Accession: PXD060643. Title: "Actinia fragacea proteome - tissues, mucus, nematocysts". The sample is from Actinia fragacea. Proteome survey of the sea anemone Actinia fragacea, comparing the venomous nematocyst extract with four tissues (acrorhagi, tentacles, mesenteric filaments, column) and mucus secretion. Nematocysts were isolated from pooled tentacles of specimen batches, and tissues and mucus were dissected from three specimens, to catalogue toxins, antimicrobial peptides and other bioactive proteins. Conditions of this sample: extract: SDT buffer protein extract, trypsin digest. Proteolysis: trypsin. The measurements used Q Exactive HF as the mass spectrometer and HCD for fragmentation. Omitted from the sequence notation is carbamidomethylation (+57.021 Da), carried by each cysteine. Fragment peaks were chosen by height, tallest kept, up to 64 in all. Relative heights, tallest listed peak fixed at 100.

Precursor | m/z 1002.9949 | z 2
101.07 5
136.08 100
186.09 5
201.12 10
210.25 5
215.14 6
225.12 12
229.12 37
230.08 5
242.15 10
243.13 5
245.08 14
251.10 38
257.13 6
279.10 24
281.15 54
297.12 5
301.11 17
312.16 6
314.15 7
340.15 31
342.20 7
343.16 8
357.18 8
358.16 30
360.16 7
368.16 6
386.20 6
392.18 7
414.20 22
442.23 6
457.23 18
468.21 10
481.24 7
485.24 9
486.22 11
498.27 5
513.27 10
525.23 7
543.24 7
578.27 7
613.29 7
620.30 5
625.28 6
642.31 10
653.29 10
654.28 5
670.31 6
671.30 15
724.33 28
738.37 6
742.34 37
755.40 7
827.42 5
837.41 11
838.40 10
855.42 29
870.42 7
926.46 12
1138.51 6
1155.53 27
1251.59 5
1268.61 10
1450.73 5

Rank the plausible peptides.
#1 EDLQGQAIANDIVELDYV - 99%

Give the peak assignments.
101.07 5 imm(Q)
136.08 100 imm(Y)
186.09 5 internal QG
201.12 10 internal DL-CO
210.25 5 ?
215.14 6 internal EL-CO
225.12 12 internal EL-H2O
229.12 37 internal DL
230.08 5 internal ND
242.15 10 internal LQ
243.13 5 internal EL
245.08 14 b2
251.10 38 internal DY-CO
257.13 6 internal GQA
279.10 24 internal DY
281.15 54 y2
297.12 5 ?
301.11 17 internal AND
312.16 6 ?
314.15 7 internal QGQ
340.15 31 b3-H2O
342.20 7 internal IVE
343.16 8 internal NDI
357.18 8 internal DLQ
358.16 30 b3
360.16 7 ?
368.16 6 ?
386.20 6 ?
392.18 7 internal LDY
414.20 22 internal DLQG
442.23 6 internal NDIV
457.23 18 internal DIVE
468.21 10 b4-H2O
481.24 7 ?
485.24 9 ?
486.22 11 b4
498.27 5 ?
513.27 10 ?
525.23 7 b5-H2O
543.24 7 b5
578.27 7 ?
613.29 7 ?
620.30 5 y5-H2O
625.28 6 ?
642.31 10 ?
653.29 10 b6-H2O
654.28 5 b6-NH3
670.31 6 ?
671.30 15 b6
724.33 28 b7-H2O
738.37 6 ?
742.34 37 b7
755.40 7 ?
827.42 5 a8
837.41 11 b8-H2O
838.40 10 b8-NH3
855.42 29 b8
870.42 7 ?
926.46 12 b9
1138.51 6 b11-NH3
1155.53 27 b11
1251.59 5 b12-NH3
1268.61 10 b12
1450.73 5 ?

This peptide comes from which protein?
Uncharacterized protein LOC116290932 (LOC116290932, A0A6P8HBW4, Actinia tenebrosa), residues 222 to 239.